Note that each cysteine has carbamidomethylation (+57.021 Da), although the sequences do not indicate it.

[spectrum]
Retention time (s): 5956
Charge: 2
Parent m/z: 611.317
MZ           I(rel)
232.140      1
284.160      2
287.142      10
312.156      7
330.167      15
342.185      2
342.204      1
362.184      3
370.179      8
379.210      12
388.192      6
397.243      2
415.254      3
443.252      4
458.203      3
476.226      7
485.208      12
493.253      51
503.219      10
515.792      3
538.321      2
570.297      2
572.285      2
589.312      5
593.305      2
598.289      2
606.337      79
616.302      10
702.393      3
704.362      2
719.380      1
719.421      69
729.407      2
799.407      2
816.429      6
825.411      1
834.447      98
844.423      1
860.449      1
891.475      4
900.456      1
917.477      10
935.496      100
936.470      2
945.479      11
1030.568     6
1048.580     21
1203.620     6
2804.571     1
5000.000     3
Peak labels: 232.140 = y(2), 287.142 = b(2), 312.156 = internal LTD-H2O, 330.167 = internal LTD, 342.204 = internal DLL, 362.184 = y(3)-NH3, 370.179 = b(3)-H2O, 379.210 = y(3), 388.192 = b(3), 443.252 = internal LTDL, 476.226 = y(4)-NH3, 485.208 = b(4)-H2O, 493.253 = y(4), 503.219 = b(4), 515.792 = y(9)-H2O++, 589.312 = y(5)-NH3, 598.289 = b(5)-H2O, 606.337 = y(5), 616.302 = b(5), 702.393 = y(6)-NH3, 719.421 = y(6), 816.429 = y(7)-H2O, 825.411 = b(7)-H2O, 834.447 = y(7), 917.477 = y(8)-H2O, 935.496 = y(8), 1030.568 = y(9)-H2O, 1048.580 = y(9)
First choice: [Acetyl]-MLTDLLNFGR
Match confidence: 0.99
Bond coverage: 8 of 9; Observed mass: 1220.619 Da; Order not fixed by the main ion series: G9-R10

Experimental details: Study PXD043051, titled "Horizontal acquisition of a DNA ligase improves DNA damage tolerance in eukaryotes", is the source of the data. In terms of species, the sample is from Adineta vaga. Experimental condition: material: whole animal soluble protein extract. The digestion used trypsin. Data acquired on timsTOF Pro.